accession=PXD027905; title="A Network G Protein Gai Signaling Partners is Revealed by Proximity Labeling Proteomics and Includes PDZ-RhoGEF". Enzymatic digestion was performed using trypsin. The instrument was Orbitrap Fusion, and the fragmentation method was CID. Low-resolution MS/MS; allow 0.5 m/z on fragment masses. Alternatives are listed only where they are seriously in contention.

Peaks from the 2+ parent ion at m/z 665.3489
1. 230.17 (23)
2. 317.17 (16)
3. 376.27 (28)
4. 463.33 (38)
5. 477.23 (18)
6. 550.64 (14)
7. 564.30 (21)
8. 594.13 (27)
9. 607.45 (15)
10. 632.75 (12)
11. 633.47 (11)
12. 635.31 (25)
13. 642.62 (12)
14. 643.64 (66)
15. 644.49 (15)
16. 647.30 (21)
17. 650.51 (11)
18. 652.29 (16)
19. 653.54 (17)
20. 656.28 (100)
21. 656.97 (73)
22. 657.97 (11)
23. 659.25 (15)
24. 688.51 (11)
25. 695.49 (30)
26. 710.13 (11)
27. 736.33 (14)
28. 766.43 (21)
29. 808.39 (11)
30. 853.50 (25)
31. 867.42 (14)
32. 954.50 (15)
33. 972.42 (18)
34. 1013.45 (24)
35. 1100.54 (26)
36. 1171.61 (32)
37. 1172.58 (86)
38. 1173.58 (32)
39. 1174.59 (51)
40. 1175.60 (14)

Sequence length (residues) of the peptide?
The peptide has 8 residues.

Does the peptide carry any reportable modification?
Yes. Modification(s): a TMT 6/10/11-plex tag on the N-terminus, carbamidomethylation on C2 and a TMT 6/10/11-plex tag on K8.

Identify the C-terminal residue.
The residue is lysine (K).

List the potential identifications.
[TMT6plex]-SC[Carbamidomethyl]SATMSK[TMT6plex]
Estimated confidence: firm

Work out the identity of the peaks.
317.17 -> b1, 376.27 -> y1, 463.33 -> y2, 477.23 -> b2, 564.30 -> b3, 635.31 -> b4, 656.28 -> p-H2O++, 695.49 -> y4, 736.33 -> b5, 766.43 -> y5, 853.50 -> y6, 867.42 -> b6, 954.50 -> b7, 1013.45 -> y7

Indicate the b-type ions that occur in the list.
b1, b2, b3, b4, b5, b6 and b7.